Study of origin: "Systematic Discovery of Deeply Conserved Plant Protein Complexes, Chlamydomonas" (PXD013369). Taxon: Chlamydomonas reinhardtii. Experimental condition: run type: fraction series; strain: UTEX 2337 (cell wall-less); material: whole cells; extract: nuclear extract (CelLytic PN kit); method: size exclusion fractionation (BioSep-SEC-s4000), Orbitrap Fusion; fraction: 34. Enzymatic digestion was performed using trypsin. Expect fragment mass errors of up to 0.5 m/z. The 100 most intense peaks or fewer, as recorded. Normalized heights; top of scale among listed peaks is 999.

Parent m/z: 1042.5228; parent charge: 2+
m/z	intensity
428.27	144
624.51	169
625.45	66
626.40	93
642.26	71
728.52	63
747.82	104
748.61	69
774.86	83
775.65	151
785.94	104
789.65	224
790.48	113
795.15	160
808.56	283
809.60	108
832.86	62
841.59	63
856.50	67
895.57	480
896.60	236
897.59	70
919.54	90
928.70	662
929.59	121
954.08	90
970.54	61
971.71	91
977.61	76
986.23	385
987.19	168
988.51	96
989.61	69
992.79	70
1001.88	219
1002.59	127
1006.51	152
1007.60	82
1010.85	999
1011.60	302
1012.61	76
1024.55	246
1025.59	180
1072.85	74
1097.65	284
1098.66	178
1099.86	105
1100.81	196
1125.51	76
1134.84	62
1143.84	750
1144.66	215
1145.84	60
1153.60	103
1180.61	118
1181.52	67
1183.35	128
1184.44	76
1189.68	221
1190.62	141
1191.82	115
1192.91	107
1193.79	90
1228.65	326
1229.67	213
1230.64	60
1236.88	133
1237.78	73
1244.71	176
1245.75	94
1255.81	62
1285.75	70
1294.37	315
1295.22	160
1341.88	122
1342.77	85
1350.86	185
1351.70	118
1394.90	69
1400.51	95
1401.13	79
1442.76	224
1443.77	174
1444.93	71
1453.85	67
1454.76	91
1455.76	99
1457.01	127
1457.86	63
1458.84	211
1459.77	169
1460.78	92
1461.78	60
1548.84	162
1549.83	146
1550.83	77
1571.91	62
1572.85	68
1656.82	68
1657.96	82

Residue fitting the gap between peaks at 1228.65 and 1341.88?
A gap of 113.23 fits leucine or isoleucine (L/I), residue mass 113.08.

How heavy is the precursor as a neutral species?
2083.031 Da = 2 × (m/z − 1.00728).

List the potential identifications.
1. LPNGM[+15.9949]ITIMSDSPSPVGPVR (confidence 0.90)
2. LPNGMITIM[+15.9949]SDSPSPVGPVR (confidence 0.05)
Too few site-determining ions to place the modification firmly.

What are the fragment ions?
428.27: y(4)
624.51: y(6) +PV
808.56: y(8) +PS
895.57: y(9) +S
1097.65: y(11) +SD
1228.65: y(12) +M
1341.88: y(13) +I
986.23: y(19)++
642.26: b(6)
856.50: b(8) +TI
1189.68: b(11) +MSD
1656.82: b(16)
928.70: y(18)-H2O++
970.54: b(9)-NH3
1442.76: y(14) or b(14)-H2O
809.60: y(8) iso1
896.60: y(9) iso1
1098.66: y(11) iso1
1190.62: b(11) iso1
1229.67: y(12) iso1
1342.77: y(13) iso1
1657.96: b(16) iso1

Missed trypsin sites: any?
None.